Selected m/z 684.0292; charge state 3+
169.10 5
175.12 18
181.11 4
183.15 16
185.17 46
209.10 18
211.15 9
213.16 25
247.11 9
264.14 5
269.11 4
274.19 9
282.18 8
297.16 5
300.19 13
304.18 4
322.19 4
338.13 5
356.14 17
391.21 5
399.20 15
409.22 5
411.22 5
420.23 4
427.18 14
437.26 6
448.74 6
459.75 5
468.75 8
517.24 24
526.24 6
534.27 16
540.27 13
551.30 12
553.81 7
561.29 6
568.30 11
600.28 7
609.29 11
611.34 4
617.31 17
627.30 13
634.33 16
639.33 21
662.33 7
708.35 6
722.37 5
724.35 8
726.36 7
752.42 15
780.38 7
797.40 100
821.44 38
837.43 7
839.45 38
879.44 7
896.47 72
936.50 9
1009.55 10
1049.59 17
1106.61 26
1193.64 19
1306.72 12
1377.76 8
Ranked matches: no peptide assigned

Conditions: The biological material was derived from Bombyx mori. Developmental time course of the silkworm Bombyx mori covering egg, larval, pupal and adult stages, profiled by paired proteomics and 3' RNA-seq from the same whole-animal samples. Five pooled replicates per timepoint were measured by label-free single-shot proteomics to characterise stage-specific protein dynamics and compare them with transcripts and with Drosophila melanogaster. Sample conditions: material: whole animal; time: egg, freshly laid (white); stage: egg. Cleavage enzyme: trypsin. Spectra were recorded on Orbitrap Exploris 480 using HCD fragmentation.